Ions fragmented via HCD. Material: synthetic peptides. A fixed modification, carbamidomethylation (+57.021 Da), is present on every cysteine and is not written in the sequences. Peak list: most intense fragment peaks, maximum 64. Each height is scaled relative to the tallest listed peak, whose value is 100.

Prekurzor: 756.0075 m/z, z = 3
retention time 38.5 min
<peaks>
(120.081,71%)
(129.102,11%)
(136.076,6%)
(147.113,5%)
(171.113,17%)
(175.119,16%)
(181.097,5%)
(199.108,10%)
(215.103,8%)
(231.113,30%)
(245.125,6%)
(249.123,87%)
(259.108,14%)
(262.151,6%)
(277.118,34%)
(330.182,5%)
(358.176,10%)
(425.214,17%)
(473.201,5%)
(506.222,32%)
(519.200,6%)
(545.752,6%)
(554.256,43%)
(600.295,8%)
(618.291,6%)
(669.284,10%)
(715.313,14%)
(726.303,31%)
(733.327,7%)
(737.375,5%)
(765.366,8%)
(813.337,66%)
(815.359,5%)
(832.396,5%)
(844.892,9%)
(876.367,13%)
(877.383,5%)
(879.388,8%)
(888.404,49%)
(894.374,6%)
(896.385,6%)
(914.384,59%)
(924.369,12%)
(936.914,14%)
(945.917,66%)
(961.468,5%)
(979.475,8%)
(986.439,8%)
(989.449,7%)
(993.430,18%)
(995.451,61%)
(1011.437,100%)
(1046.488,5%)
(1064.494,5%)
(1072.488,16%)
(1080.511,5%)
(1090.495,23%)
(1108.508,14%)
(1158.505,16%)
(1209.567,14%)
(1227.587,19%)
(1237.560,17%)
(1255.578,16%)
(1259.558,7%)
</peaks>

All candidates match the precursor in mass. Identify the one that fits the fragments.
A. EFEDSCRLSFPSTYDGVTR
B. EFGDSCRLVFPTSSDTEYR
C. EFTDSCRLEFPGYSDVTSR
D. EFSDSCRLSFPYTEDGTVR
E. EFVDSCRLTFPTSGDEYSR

E
Per candidate, the matched b and y ions number 4 for A, 4 for B, 4 for C, 3 for D and 20 for E.

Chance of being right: 99%
Peak identities: immonium F = 120.081 | immonium Y = 136.076 | internal-PT-CO = 171.113 | y1 = 175.119 | internal-PT-H2O = 181.097 | internal-PT = 199.108 | internal-VD = 215.103 | y2-NH3 = 245.125 | a2 = 249.123 | b2-H2O = 259.108 | y2 = 262.151 | b2 = 277.118 | b3-H2O = 358.176 | y3 = 425.214 | b4-H2O = 473.201 | y9++ = 506.222 | internal-DSCR = 519.200 | b9-H2O++ = 545.752 | y4 = 554.256 | y5 = 669.284 | y6 = 726.303 | y7 = 813.337 | y14++ = 844.892 | b7-H2O = 876.367 | y15++ = 888.404 | b7 = 894.374 | y8 = 914.384 | y16-H2O++ = 936.914 | y16++ = 945.917 | y17-H2O++ = 986.439 | b8-H2O = 989.449 | y9-H2O = 993.430 | y17++ = 995.451 | y9 = 1011.437 | a9 = 1080.511 | b9-H2O = 1090.495 | b9 = 1108.508 | y10 = 1158.505 | a10 = 1227.587 | b10-H2O = 1237.560 | b10 = 1255.578 | y11 = 1259.558